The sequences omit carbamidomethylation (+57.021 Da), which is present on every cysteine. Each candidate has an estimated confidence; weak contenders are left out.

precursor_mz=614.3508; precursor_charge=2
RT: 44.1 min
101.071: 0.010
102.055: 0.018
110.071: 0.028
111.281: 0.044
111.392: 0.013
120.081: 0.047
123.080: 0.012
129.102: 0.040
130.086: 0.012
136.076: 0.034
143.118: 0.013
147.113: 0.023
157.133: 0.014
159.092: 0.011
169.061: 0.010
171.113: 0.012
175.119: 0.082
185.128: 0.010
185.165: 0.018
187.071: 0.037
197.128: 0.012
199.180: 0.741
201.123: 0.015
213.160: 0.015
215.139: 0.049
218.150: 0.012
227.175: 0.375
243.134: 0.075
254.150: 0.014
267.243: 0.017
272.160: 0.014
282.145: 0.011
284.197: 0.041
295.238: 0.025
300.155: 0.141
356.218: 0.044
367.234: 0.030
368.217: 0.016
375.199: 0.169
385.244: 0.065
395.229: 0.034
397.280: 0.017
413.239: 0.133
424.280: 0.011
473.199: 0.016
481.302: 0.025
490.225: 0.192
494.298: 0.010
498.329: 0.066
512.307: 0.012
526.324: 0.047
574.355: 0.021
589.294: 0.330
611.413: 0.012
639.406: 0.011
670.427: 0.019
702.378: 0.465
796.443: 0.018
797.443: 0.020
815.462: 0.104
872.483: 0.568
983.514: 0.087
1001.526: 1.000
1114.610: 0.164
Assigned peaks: 175.119 [y1] | 375.199 [y3] | 490.225 [y4] | 589.294 [y5] | 702.378 [y6] | 815.462 [y7] | 872.483 [y8] | 1001.526 [y9] | 1114.610 [y10] | 227.175 [b2] | 356.218 [b3] | 413.239 [b4] | 526.324 [b5] | 639.406 [b6] | 473.199 [y4-17] | 983.514 [y9-18] | 395.229 [b4-18] | 199.180 [a2] | 385.244 [a4] | 498.329 [a5] | 611.413 [a6] | 143.118 [int. GL-28] | 169.061 [int. EG-18] | 171.113 [int. GL] | 185.165 [int. LV-28] | 187.071 [int. EG] | 213.160 [int. LV] | 215.139 [int. LE-28] | 243.134 [int. LE] | 282.145 [int. LEG-18] | 284.197 [int. GLL] | 300.155 [int. LEG] | 102.055 [imm E]
ID: ILEGLLVDAER - 0.99
Formula: C54H94N14O18
Mass error: -0.0 ppm
Matched intensity: 89%
Observed mass: 1226.687 Da
Order taken from the database: A9-E10

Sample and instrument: The protease used was trypsin. MS/MS on Orbitrap Exploris 480, fragmentation by HCD.